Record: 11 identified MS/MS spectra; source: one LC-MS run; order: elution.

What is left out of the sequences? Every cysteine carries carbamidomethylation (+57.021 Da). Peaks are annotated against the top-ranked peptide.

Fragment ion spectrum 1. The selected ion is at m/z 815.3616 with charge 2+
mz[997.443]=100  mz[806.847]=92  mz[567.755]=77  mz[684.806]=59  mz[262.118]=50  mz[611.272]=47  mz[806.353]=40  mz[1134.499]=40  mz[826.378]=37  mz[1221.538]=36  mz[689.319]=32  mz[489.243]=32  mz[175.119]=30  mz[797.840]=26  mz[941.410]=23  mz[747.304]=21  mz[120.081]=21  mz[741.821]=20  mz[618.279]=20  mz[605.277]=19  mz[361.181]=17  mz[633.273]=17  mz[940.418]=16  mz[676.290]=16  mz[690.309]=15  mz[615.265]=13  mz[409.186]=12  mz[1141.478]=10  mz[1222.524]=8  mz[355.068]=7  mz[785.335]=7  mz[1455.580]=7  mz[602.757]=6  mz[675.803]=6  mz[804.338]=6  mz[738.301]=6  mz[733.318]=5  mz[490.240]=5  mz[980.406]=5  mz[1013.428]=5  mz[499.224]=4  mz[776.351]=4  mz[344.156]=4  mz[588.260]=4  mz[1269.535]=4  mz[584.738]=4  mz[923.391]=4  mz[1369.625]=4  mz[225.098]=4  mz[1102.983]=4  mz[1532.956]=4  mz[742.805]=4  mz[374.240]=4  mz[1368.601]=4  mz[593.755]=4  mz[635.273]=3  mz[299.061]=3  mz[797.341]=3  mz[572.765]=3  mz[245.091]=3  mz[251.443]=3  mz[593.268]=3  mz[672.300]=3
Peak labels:
mz,ion
175.119,y1
361.181,y3
489.243,y4
618.279,y5
689.319,y6
826.378,y7
940.418,y8
997.443,y9
499.224,y9²⁺
1134.499,y10
567.755,y10²⁺
1221.538,y11
611.272,y11²⁺
1368.601,y12
684.806,y12²⁺
741.821,y13²⁺
262.118,b2
409.186,b3
633.273,b5
804.338,b7
941.410,b8
1141.478,b10
1269.535,b11
635.273,b11²⁺
1455.580,b13
344.156,y3-NH3
980.406,y9-NH3
602.757,y11-NH3²⁺
675.803,y12-H2O²⁺
676.290,y12-NH3²⁺
733.318,y13-NH3²⁺
245.091,b2-NH3
615.265,b5-H2O
923.391,b8-H2O
605.277,a5
806.353,precursor-H2O²⁺
806.847,precursor-NH3²⁺
225.098,SH internal
120.081,Imm-F
Top candidate: FNFSHGNHAEQGER, near certain, 99%

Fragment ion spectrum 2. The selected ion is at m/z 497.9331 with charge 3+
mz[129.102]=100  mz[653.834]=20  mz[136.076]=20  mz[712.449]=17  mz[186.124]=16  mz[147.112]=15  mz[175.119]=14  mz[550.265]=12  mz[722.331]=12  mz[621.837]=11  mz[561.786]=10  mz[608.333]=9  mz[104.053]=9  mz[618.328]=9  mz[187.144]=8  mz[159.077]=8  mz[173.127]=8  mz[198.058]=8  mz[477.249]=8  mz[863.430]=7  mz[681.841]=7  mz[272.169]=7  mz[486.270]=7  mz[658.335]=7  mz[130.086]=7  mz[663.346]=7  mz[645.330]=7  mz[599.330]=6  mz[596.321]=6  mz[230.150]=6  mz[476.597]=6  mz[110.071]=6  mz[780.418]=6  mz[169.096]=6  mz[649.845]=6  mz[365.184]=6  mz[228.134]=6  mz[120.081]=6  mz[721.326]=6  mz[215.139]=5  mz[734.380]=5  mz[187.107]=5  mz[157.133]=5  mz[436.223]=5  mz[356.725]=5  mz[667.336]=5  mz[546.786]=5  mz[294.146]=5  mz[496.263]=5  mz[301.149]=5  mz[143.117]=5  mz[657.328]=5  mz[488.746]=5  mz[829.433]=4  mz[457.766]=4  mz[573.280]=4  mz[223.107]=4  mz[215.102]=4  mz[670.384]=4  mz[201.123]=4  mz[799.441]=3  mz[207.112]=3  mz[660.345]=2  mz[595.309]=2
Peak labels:
mz,ion
147.112,y1
294.146,y2
365.184,y3
436.223,y4
550.265,y5
663.346,y6
618.328,y11²⁺
829.433,b8
129.102,y1-H2O
130.086,y1-NH3
230.150,y2-CH4SO
120.081,b3-H2O²⁺
476.597,precursor-CH4SO³⁺
104.053,Imm-M
Top candidate: KAGVTKEDINAAM[+15.9949]K, near certain, 98%

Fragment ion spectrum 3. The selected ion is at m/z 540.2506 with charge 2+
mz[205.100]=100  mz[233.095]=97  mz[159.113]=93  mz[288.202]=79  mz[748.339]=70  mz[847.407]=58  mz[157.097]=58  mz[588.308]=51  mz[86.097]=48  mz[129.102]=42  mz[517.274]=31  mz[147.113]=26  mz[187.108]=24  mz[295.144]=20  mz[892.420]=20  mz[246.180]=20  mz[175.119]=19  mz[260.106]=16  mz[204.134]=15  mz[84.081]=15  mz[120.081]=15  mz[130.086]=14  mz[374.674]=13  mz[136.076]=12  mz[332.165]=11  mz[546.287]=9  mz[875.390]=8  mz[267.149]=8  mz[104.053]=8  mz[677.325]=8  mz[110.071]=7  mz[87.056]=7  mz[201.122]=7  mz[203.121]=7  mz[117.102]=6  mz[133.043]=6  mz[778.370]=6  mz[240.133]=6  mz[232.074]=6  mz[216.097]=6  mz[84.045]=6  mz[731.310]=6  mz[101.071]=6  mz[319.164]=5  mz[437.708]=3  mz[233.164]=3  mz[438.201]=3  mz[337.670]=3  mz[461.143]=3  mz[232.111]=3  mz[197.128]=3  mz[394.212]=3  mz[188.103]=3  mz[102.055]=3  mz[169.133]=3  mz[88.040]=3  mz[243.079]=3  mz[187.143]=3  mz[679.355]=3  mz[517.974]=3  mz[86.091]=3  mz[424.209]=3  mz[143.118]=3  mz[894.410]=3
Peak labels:
mz,ion
175.119,y1
288.202,y2
517.274,y5
588.308,y6
748.339,y7
374.674,y7²⁺
847.407,y8
424.209,y8²⁺
233.095,b2
332.165,b3
731.310,y7-NH3
205.100,a2
232.074,CA internal
232.111,VC-CO internal
260.106,VC internal
86.097,Imm-L/I
88.040,Imm-D
104.053,Imm-M
133.043,Imm-C(cam)
Top candidate: TMVCAGGDIR, near certain, 99%

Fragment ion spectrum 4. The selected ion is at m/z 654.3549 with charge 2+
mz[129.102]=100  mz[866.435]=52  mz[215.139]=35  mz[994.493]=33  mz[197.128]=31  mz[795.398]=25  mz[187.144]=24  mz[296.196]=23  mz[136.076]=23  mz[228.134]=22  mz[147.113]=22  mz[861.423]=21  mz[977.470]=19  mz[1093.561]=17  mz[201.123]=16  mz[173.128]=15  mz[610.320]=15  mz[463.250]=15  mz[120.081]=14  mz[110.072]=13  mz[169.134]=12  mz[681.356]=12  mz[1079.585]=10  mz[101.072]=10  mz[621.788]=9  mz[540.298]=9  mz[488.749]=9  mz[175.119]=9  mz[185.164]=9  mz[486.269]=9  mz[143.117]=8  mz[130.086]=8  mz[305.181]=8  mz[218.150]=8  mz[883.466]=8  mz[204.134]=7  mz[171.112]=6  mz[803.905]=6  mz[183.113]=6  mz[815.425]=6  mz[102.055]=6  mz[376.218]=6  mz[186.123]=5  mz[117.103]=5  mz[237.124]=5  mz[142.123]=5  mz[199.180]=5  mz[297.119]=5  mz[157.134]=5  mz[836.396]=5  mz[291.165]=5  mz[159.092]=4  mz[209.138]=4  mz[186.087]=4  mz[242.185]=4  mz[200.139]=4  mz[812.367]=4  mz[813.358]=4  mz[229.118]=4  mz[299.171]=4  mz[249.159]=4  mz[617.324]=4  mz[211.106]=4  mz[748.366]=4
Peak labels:
mz,ion
147.113,y1
218.150,y2
305.181,y3
376.218,y4
463.250,y5
610.320,y6
681.356,y7
795.398,y8
866.435,y9
994.493,y10
1093.561,y11
215.139,b2
129.102,y1-H2O
130.086,y1-NH3
200.139,y2-H2O
201.123,y2-NH3
977.470,y10-NH3
488.749,y10-H2O²⁺
197.128,b2-H2O
296.196,b3-H2O
187.144,a2
186.087,AN internal
228.134,VQ internal
299.171,VQA internal
101.072,Imm-Q
120.081,Imm-F
Top candidate: LTVQANAFSASAK, near certain, 99%

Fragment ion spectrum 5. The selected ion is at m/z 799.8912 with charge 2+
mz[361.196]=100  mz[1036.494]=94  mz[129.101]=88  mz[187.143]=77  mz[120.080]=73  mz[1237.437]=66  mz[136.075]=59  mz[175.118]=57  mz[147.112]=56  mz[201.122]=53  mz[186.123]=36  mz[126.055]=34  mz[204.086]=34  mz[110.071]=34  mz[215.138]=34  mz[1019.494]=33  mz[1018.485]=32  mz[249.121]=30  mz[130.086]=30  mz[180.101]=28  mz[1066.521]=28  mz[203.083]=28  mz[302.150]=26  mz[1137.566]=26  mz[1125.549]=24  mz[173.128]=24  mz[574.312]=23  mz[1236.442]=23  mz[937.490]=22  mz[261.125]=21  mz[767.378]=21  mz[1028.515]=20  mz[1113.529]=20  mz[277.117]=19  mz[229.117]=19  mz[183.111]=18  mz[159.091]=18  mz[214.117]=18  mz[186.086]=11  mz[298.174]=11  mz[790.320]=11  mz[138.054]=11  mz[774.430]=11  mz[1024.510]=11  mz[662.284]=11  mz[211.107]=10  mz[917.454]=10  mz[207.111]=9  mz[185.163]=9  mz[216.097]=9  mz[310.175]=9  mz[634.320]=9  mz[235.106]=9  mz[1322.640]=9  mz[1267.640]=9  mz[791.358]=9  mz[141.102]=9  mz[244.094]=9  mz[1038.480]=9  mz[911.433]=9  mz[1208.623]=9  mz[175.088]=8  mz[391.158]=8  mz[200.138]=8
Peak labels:
mz,ion
147.112,y1
574.312,y5
774.430,y7
937.490,y8
1066.521,y9
1137.566,y10
1208.623,y11
1322.640,y12
277.117,b2
391.158,b3
662.284,b6
129.101,y1-H2O
130.086,y1-NH3
249.121,a2
791.358,precursor-NH3²⁺
120.080,Imm-F
136.075,Imm-Y
Top candidate: FENAAEYTVGQEIK, near certain, 99%

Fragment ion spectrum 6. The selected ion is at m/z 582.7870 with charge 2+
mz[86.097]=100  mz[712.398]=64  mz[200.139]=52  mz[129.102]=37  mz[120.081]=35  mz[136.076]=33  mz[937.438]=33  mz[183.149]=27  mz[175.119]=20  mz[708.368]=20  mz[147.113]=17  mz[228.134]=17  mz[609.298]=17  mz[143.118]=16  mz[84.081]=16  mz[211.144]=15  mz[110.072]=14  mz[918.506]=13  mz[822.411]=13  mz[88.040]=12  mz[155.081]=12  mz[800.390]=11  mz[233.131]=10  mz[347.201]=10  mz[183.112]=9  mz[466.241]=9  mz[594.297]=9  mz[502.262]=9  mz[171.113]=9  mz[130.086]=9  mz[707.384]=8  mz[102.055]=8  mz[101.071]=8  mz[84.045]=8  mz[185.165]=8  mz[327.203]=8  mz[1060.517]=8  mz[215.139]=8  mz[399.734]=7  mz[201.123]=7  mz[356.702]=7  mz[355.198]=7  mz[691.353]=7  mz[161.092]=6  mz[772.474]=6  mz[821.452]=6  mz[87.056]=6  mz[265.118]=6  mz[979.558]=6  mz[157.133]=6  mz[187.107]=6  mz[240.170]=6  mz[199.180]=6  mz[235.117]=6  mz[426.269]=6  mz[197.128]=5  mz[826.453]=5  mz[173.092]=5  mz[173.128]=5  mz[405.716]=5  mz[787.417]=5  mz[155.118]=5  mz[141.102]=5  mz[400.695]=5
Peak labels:
mz,ion
175.119,y1
466.241,y4
594.297,y5
707.384,y6
822.411,y7
937.438,y8
228.134,b2
87.056,a1
200.139,a2
84.045,Imm-Q-NH3
86.097,Imm-L/I
88.040,Imm-D
101.071,Imm-Q
120.081,Imm-F
Top candidate: NLDDLQSGFR, near certain, 99%

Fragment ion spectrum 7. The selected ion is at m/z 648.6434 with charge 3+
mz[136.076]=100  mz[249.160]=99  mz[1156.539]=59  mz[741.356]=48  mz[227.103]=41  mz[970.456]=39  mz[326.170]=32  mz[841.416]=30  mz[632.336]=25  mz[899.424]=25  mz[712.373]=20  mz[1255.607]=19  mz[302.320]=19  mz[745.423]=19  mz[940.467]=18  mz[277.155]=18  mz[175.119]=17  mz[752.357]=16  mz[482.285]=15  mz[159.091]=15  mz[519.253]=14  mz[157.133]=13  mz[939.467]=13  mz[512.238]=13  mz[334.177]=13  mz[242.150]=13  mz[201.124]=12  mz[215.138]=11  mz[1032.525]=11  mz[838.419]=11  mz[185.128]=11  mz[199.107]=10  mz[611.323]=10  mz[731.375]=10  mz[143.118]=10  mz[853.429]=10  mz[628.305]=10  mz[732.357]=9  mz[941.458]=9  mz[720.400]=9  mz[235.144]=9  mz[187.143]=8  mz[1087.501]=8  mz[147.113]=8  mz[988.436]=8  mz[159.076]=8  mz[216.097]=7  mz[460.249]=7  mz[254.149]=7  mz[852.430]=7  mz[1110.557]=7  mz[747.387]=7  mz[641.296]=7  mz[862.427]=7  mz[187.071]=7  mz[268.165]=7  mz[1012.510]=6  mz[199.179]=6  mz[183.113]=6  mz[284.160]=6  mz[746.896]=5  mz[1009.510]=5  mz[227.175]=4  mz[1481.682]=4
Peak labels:
mz,ion
175.119,y1
482.285,y4
611.323,y5
712.373,y6
841.416,y7
970.456,y8
1156.539,y9
1255.607,y10
628.305,y10²⁺
1481.682,y12
741.356,y12²⁺
277.155,b2
334.177,b3
732.357,y12-H2O²⁺
249.160,a2
159.076,GE-CO internal
187.071,GE internal
199.107,EP-CO internal
227.103,EP internal
326.170,PEV internal
641.296,PEVWE internal
136.076,Imm-Y
159.091,Imm-W
Top candidate: YIGEPEVWEETEGHIR, near certain, 99%
Likely also present: AAVAEMKDGDVILLENTR [z=3] - b3 242.150, y4 519.253, y5 632.336, y6 745.423, b10 988.436

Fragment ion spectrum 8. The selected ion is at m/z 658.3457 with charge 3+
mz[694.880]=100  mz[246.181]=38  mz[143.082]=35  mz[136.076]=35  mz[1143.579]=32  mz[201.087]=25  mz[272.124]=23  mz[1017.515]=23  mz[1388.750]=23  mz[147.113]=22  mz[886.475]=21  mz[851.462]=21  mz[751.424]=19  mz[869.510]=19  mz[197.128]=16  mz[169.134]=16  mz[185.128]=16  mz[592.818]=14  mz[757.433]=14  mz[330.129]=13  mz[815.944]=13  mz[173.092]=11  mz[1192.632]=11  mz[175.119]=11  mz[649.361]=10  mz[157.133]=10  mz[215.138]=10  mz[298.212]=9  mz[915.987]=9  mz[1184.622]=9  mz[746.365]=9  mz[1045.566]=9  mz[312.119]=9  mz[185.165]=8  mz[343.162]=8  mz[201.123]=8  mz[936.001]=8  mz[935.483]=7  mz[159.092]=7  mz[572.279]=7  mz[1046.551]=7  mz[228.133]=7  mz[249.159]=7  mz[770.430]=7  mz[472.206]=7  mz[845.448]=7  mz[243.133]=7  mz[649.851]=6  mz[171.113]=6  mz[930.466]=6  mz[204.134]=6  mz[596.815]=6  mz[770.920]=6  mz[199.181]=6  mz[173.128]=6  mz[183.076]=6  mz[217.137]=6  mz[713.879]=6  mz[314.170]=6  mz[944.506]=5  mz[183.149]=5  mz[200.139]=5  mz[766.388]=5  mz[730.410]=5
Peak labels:
mz,ion
147.113,y1
246.181,y2
845.448,y7
1045.566,y9
1192.632,y10
596.815,y10²⁺
1388.750,y12
694.880,y12²⁺
751.424,y13²⁺
815.944,y14²⁺
851.462,y15²⁺
915.987,y16²⁺
143.082,b2
272.124,b3
343.162,b4
472.206,b5
169.134,PV-CO internal
173.092,AE-CO internal
173.128,TV-CO internal
183.076,AE-H2O internal
197.128,PV internal
201.087,AE internal
201.123,TV internal
215.138,EI-CO internal
243.133,EI internal
312.119,EAE-H2O internal
314.170,AEI internal
330.129,EAE internal
Top candidate: AAEAEIPVFTVDRNVDVK, very likely, 90%

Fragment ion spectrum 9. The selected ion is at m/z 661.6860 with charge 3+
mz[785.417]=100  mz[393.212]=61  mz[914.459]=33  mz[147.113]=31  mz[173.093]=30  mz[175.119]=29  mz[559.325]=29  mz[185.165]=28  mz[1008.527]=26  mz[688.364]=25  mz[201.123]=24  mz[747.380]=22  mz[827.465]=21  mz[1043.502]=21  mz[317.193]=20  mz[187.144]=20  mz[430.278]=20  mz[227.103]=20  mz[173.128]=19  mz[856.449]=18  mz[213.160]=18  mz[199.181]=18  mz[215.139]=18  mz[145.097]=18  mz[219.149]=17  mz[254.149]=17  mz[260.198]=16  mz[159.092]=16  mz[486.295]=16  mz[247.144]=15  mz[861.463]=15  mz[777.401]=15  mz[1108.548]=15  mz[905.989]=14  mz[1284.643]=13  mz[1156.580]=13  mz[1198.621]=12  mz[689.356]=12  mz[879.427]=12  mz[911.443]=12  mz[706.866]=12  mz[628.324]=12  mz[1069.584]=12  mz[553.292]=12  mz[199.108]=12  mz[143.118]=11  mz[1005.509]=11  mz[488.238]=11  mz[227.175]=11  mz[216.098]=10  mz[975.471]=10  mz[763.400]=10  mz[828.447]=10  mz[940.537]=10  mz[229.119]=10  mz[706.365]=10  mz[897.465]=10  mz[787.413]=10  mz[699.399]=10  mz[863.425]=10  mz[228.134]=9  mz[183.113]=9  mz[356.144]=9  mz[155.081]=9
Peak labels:
mz,ion
175.119,y1
317.193,y3
430.278,y4
559.325,y5
688.364,y6
785.417,y7
393.212,y7²⁺
914.459,y8
1043.502,y9
1156.580,y10
1284.643,y11
706.866,y12²⁺
856.449,y15²⁺
905.989,y16²⁺
173.093,b2
699.399,b7
827.465,b8
940.537,b9
1069.584,b10
1198.621,b11
897.465,y16-NH3²⁺
155.081,b2-H2O
254.149,b3-H2O
553.292,b6-H2O
145.097,a2
173.128,TV-CO internal
183.113,TV-H2O internal
199.108,EP-CO internal
201.123,TV internal
227.103,EP internal
356.144,EEP internal
Top candidate: ATVDALKQLEEPEEIAAR, near certain, 99%

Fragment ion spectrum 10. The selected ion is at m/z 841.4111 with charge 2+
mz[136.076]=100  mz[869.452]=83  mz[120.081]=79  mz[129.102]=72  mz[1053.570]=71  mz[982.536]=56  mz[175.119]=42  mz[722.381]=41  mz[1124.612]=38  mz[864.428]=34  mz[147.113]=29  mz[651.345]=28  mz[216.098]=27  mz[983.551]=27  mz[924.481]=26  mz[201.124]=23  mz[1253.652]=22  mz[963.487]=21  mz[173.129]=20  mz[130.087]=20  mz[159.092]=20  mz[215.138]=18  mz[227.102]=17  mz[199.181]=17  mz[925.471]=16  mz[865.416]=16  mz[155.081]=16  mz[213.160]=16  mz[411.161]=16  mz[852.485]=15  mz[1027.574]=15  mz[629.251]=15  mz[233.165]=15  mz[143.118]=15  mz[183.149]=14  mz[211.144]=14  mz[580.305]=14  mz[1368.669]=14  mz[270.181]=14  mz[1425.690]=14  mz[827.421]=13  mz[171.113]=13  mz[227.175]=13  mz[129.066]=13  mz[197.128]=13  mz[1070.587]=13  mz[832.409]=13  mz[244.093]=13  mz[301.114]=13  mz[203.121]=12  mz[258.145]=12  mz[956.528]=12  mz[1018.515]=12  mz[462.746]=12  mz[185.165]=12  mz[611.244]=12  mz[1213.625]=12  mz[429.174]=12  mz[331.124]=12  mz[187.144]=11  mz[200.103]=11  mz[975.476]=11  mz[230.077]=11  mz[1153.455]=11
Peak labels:
mz,ion
175.119,y1
580.305,y4
651.345,y5
722.381,y6
869.452,y7
982.536,y8
1053.570,y9
1124.612,y10
1253.652,y11
1368.669,y12
1425.690,y13
129.066,b2
200.103,b3
429.174,b6
629.251,b8
411.161,b6-H2O
611.244,b8-H2O
832.409,precursor-H2O²⁺
230.077,GGD internal
301.114,AGGD internal
120.081,Imm-F
136.076,Imm-Y
Top candidate: AGAGGDEAALFAAEIYR, near certain, 99%

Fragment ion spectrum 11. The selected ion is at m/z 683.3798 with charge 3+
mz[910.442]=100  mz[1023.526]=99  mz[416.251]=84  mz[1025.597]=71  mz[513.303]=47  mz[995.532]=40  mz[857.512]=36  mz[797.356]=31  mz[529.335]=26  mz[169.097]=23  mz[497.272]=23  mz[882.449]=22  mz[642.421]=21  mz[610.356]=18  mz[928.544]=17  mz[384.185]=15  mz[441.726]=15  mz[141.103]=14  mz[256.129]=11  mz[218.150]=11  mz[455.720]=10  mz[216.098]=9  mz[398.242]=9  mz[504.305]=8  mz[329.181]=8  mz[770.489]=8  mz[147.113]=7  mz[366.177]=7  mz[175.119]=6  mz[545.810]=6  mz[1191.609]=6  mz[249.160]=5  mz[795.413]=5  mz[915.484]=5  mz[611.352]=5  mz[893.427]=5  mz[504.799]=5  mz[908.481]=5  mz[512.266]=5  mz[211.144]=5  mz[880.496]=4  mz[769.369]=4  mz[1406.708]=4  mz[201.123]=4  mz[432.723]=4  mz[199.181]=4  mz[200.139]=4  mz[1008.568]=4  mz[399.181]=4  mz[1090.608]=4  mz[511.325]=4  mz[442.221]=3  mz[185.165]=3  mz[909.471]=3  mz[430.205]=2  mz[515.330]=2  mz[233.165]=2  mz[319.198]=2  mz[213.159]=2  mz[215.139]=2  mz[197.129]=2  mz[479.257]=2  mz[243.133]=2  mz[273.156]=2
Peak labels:
mz,ion
147.113,y1
218.150,y2
319.198,y3
416.251,y4
529.335,y5
642.421,y6
857.512,y8
928.544,y9
1025.597,y10
513.303,y10²⁺
611.352,y17³⁺
430.205,b4
797.356,b7
399.181,b7²⁺
910.442,b8
455.720,b8²⁺
1023.526,b9
512.266,b9²⁺
1191.609,b11
1406.708,b13
200.139,y2-H2O
201.123,y2-NH3
398.242,y4-H2O
511.325,y5-H2O
1008.568,y10-NH3
504.305,y10-H2O²⁺
882.449,a8
995.532,a9
141.103,PA-CO internal
169.097,PA internal
211.144,LP internal
216.098,SQ internal
256.129,PAS internal
329.181,SQI internal
384.185,PASQ internal
497.272,PASQI internal
610.356,PASQII internal
Top candidate: DTGRYGFLLPASQIIPTAK, near certain, 99%

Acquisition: The enzyme used for digestion was trypsin.